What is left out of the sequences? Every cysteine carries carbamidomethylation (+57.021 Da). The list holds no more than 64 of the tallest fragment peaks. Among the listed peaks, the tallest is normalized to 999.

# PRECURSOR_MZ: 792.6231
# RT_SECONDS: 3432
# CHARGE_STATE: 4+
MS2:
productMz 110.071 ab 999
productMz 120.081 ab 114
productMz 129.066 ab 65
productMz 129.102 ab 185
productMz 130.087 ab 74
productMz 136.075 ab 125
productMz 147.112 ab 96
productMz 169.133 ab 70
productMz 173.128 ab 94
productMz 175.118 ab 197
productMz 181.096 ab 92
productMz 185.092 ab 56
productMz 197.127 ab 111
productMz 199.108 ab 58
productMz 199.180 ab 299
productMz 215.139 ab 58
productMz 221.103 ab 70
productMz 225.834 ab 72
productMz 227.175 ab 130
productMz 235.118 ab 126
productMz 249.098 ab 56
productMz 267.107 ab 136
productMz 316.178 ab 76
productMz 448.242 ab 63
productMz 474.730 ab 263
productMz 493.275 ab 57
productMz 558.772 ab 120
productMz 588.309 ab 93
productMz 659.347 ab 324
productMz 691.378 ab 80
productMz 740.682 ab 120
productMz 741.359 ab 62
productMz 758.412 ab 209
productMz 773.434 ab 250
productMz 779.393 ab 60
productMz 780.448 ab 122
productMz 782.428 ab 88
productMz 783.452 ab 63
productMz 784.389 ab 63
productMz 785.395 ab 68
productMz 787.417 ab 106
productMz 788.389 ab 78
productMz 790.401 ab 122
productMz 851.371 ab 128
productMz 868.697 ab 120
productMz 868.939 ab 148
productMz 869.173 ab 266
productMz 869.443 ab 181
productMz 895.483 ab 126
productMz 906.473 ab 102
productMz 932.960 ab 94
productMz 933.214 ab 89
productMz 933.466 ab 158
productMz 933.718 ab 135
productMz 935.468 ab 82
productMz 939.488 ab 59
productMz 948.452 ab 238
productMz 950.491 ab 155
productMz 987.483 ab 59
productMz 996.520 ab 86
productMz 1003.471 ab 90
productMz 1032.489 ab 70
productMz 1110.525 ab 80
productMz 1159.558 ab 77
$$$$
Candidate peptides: none found

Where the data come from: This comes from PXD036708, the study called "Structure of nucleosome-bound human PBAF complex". The biological source of the sample is Homo sapiens. Structural study of the recombinant 13-subunit human PBAF chromatin remodeling complex bound to an in vitro acetylated nucleosome in the ADP-BeF3 state. Cross-linking mass spectrometry of the PBAF-nucleosome complex supported cryo-EM model building; the three runs are repeat injections of one cross-linked sample. Conditions of this sample: strain: Expi293F; material: purified recombinant PBAF complex bound to acetylated nucleosome; treatment: DSS cross-linking with ADP-BeF3. The protease here was trypsin. Fragmentation was carried out by HCD, with Q Exactive as the instrument.